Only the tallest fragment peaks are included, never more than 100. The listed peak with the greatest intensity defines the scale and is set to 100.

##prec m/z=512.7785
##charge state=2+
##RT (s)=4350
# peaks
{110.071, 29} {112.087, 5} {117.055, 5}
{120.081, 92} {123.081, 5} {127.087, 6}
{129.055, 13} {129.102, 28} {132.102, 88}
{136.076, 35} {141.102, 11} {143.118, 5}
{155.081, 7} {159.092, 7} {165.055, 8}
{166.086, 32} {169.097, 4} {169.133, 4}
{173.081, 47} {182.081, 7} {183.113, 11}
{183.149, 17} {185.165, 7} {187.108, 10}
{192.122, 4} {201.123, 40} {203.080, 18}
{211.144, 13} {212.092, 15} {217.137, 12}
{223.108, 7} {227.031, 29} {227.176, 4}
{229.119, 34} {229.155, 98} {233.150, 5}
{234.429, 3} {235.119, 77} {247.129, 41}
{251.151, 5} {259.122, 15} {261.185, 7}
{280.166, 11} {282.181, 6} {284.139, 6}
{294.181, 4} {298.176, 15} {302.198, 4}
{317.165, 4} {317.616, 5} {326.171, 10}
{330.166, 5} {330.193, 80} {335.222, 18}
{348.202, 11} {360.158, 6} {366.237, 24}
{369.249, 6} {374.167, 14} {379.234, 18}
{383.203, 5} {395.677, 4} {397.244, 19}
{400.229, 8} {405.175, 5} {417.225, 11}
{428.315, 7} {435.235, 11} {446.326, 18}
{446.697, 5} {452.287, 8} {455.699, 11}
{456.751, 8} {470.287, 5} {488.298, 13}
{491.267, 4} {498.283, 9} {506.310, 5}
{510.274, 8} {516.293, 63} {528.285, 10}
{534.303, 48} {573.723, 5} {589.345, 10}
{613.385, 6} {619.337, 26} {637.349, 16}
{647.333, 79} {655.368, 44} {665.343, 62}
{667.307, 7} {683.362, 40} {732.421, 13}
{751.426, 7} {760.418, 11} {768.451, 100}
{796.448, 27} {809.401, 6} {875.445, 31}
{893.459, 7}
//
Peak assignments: 110.071 (immonium H), 132.102 (y1), 229.119 (y2-H2O), 235.119 (b2), 247.129 (y2), 280.166 (int. PLS-H2O), 298.176 (int. PLS), 330.193 (b3-H2O), 348.202 (b3), 360.158 (int. MLD), 397.244 (int. PLSV), 417.225 (b4-H2O), 435.235 (b4), 506.310 (a5), 516.293 (b5-H2O), 528.285 (int. PLSVM), 534.303 (b5), 637.349 (a6), 647.333 (b6-H2O), 665.343 (b6), 760.418 (b7-H2O), 875.445 (b8-H2O), 893.459 (b8)
Candidates, best first: {"HPLSVMLDL": 0.99}
Elemental formula: C46H77N11O13S | Mass error: +0.1 ppm | Explained intensity: 39% | Cleavages seen: 7 of 8 | Protein: THO complex subunit 5 (THOC5, Q13769) | Residues: 344-352 | Protein's organism: Homo sapiens | Order taken from the database: H1-P2

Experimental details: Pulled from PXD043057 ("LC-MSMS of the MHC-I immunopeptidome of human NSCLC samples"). Sample source (organism): Homo sapiens. No protease step here; the peptides were measured undigested. Run on orbitrap.